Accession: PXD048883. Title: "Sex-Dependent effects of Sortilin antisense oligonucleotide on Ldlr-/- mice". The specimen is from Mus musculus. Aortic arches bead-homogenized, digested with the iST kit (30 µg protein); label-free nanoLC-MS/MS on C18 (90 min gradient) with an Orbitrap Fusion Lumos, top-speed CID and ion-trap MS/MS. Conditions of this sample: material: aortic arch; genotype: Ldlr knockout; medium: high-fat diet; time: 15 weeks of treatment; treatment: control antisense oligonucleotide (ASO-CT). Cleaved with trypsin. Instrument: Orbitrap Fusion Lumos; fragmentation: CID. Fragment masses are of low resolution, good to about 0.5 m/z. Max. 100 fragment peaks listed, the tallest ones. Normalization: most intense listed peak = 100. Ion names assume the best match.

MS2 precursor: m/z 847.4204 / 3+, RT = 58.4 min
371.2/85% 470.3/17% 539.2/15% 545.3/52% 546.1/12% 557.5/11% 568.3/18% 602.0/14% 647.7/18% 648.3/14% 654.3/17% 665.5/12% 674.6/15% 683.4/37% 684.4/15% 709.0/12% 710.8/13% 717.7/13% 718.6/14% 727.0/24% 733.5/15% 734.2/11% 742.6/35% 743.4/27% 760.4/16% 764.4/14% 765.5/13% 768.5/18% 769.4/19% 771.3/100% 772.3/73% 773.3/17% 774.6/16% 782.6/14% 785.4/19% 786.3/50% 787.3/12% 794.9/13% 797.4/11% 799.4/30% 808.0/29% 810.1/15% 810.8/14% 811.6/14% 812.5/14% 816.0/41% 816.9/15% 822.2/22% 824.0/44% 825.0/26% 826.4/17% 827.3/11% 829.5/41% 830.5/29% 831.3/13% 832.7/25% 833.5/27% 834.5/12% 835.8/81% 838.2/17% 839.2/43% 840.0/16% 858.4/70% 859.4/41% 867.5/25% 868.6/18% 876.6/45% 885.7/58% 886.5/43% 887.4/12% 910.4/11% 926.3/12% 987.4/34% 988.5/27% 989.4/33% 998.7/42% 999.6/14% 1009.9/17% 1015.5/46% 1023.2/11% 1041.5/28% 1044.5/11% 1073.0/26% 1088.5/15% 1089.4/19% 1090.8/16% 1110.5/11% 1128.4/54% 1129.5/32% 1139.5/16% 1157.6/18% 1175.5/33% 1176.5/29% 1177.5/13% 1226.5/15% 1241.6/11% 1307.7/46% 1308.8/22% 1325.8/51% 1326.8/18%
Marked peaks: {"545.3": "y4", "546.1": "y4 isotope", "647.7": "b13++", "683.4": "b14++", "727.0": "b15++", "768.5": "b16-H2O++ or b7", "771.3": "y6", "808.0": "y15++", "858.4": "y7", "859.4": "y7 isotope", "885.7": "b18++", "987.4": "y8", "988.5": "y8 isotope", "998.7": "b20++", "1088.5": "y9", "1175.5": "y10", "1176.5": "y10 isotope"}
Best match: YPLSGHLASTGPLASTESPEPSWR, probability 99%
Modifications: none
Calculated monoisotopic mass: 2539.2343 Da
Bonds covered: 8 of 23
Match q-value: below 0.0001